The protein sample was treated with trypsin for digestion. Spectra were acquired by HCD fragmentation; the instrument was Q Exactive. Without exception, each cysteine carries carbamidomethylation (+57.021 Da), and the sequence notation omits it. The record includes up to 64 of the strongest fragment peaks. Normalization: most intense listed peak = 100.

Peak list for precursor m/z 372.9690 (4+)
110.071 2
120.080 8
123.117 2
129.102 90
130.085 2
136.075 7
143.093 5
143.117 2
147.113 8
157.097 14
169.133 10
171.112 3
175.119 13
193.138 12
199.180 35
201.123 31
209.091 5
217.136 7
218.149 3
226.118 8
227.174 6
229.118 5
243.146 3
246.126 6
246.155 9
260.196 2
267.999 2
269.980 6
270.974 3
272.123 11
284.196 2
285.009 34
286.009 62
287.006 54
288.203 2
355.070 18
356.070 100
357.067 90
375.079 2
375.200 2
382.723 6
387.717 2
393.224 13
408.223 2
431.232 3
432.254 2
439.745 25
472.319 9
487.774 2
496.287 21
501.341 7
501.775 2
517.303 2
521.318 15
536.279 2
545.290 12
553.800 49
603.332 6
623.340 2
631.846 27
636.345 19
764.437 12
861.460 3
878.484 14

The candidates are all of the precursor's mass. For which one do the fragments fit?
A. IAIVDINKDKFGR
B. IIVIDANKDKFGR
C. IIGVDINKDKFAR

C. Series b and y, matched ions: 1 for A, 3 for B and 15 for C.

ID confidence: very high
Matched peaks: 553.80 -> y9^2+; 199.18 -> a2; 631.85 -> y11^2+; 439.75 -> y7^2+; 496.29 -> y8^2+; 636.35 -> y5; 521.32 -> y4; 878.48 -> y7; 393.22 -> y3; 175.12 -> y1; 764.44 -> y6; 545.29 -> y9-NH3^2+; 272.12 -> internal GVD; 246.16 -> y2; 120.08 -> imm F; 227.17 -> b2; 603.33 -> y10^2+; 382.72 -> y6^2+; 431.23 -> y7-NH3^2+; 861.46 -> y7-NH3; 487.77 -> y8-NH3^2+; 284.20 -> b3